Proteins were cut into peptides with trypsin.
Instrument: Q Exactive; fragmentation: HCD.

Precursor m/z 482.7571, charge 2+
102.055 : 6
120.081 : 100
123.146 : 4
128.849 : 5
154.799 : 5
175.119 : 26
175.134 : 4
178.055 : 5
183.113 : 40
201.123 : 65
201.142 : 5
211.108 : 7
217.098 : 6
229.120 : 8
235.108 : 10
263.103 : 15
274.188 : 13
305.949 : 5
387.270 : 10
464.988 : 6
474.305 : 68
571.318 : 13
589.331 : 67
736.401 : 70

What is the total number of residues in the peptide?
8 amino acid residues.

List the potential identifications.
EVFDSIVR (99%)

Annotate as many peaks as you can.
y1 175.119, y2 274.188, y3 387.270, y4 474.305, y5 589.331, y6 736.401, b2 229.120, y5-H2O 571.318, b2-H2O 211.108, a1 102.055, a2 201.123, int. FD-CO 235.108, int. FD 263.103, immonium F 120.081